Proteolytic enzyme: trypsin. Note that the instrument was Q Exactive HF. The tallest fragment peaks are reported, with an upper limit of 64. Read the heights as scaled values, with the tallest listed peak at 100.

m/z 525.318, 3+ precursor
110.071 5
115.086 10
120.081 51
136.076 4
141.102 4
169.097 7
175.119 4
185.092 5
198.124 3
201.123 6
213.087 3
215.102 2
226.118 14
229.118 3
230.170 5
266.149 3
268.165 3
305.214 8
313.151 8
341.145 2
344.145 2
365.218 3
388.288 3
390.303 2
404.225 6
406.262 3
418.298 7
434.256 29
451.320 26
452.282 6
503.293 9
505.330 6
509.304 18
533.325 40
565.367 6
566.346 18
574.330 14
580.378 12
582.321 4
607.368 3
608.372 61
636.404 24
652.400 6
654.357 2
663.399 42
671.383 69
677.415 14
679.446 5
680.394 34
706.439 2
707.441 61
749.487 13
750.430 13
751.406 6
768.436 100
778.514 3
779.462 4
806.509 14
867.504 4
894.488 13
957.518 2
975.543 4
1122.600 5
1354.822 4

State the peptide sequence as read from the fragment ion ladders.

The precursor's neutral mass is 1572.932 Da, given m/z 525.318 and charge 3+.

The y-ion series, read from the C-terminus, with a start of 19.018 (water plus a proton):
y1 175.119: +156.101 = R
y ion 404.225: +229.106 = a gap that could be Q + T
y ion 503.293: +99.068 = V
y ion 574.330: +71.037 = A
y ion 671.383: +97.053 = P
y ion 768.436: +97.053 = P
y ion 867.504: +99.068 = V
What is left from the last y ion to MH+: 706.44 = an unread stretch

The b ladder begins at 1.007 (a proton) and is read from the N-terminus:
b1 452.282: +451.275 = F with the terminal +304.21
b2 509.304: +57.022 = G
b3 608.372: +99.068 = V
b4 707.441: +99.069 = V
b5 806.509: +99.068 = V

That gives [TMTpro]-FGVVVPPAV[229.106]R; these steps do not settle the rest.

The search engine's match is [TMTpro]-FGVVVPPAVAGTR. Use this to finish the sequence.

AGT weighs 229.106, for the gap of 229.106.
Peptide mass: 1572.931 Da (calculated).

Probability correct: 0.99
Fragment assignments: immonium F = 120.081, int. PA-CO = 141.102, int. PA = 169.097, y1 = 175.119, int. PPA = 266.149, int. PAV = 268.165, cleaved tag = 305.214, int. VPPA = 365.218, y4 = 404.225, y9^2 = 434.256, b1 = 452.282, y5 = 503.293, b2 = 509.304, y11^2 = 533.325, y6 = 574.330, a3 = 580.378, b3 = 608.372, y7-NH3 = 654.357, y7 = 671.383, a4 = 679.446, b4 = 707.441, y8-H2O = 750.430, y8-NH3 = 751.406, y8 = 768.436, a5 = 778.514, b5 = 806.509, y9 = 867.504